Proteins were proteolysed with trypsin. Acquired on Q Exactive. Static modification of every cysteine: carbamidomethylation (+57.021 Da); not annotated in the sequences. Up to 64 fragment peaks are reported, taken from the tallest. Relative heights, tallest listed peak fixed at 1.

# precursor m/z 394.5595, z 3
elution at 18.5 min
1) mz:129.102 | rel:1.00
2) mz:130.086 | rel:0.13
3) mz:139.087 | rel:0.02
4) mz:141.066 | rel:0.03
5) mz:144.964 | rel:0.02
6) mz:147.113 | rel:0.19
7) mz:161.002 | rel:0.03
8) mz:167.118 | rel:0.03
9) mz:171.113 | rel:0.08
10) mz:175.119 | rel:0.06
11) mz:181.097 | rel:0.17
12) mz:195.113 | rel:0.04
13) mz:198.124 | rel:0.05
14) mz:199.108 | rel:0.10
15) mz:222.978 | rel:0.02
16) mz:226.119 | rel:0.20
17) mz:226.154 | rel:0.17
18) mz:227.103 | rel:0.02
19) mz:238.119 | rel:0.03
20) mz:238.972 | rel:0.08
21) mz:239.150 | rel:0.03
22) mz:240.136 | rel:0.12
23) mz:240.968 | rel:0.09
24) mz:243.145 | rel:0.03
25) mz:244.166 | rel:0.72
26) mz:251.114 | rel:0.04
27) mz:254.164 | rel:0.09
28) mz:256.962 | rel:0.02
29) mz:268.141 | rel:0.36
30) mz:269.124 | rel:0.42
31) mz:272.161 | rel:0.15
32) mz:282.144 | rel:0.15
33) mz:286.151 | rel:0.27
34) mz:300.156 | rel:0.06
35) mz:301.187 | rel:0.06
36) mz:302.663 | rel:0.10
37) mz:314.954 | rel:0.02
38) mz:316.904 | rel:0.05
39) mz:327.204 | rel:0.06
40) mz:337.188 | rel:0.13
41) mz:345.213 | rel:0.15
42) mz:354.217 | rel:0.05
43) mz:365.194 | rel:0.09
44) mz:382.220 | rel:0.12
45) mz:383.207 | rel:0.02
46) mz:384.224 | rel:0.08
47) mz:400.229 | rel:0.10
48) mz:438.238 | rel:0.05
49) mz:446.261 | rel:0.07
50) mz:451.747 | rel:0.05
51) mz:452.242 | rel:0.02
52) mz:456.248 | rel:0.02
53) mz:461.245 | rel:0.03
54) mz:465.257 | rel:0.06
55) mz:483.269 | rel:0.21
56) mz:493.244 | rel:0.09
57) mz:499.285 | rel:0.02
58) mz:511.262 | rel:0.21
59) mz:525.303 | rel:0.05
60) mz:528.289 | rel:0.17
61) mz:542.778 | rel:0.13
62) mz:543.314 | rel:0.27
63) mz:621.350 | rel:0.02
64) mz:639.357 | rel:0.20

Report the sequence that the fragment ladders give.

The 3+ precursor at m/z 394.5595 corresponds to a neutral mass of 1180.657 Da.

Reading from the C-terminal end, the y series starts at water plus a proton (19.018):
y1 147.113: +128.095 = K
y2 244.166: +97.053 = P
y3 345.213: +101.047 = T
y4 446.261: +101.048 = T
y5 543.314: +97.053 = P
MH+ - last y ion: 638.35 = unidentified residues

Start at 1.007 (a proton) and follow the b series from the N-terminus:
b2 286.151: +285.144 = a gap (could be E + R, or V + W, in either order)
b3 383.207: +97.056 = P
b4 511.262: +128.055 = Q
b5 639.357: +128.095 = K

Together the steps give (285.144 Da)PQKPTTPK, with each open stretch written as its mass.

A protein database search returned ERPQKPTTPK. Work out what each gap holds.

The gap of 285.144 is ER, calculated 285.144.
Peptide mass: 1180.656 Da (calculated).

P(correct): 0.99
Peak assignments:
129.102: y(1)-H2O
130.086: y(1)-NH3
147.113: y(1)
171.113: internal PT-CO
181.097: internal PT-H2O
198.124: internal PQ-CO
199.108: internal PT
226.119: internal PQ
226.154: y(2)-H2O
244.166: y(2)
254.164: internal RP
268.141: b(2)-H2O
269.124: b(2)-NH3
272.161: y(5)++
282.144: internal PTT-H2O
286.151: b(2)
300.156: internal PTT
327.204: y(3)-H2O
345.213: y(3)
354.217: internal PQK
365.194: b(3)-H2O
382.220: internal RPQ
383.207: b(3)
446.261: y(4)
461.245: b(8)-NH3++
483.269: a(4)
511.262: b(4)
525.303: y(5)-H2O
543.314: y(5)
621.350: b(5)-H2O
639.357: b(5)